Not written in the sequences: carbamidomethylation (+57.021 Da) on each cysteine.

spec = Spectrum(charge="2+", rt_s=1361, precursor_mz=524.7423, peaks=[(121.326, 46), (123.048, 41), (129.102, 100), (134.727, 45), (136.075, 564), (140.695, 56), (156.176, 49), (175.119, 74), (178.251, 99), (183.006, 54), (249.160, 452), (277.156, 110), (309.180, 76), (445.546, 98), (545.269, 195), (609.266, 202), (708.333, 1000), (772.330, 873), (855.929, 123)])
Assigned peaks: 708.33 = y6-64 | 772.33 = y6 | 136.08 = immonium Y | 249.16 = a2 | 609.27 = y5 | 545.27 = y5-64 | 277.16 = b2 | 175.12 = y1
Possible sequences:
* YLYGM(ox)TER: 0.90
Elemental formula: C46H69N11O15S; Precursor mass error: +0.5 ppm; Matched intensity: 82%; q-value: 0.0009

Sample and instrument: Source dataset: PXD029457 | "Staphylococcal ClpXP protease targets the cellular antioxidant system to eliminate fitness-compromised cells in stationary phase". The sample was prepared from Staphylococcus aureus. Proteolysis was carried out with trypsin. The measurements were made on Orbitrap Fusion Lumos.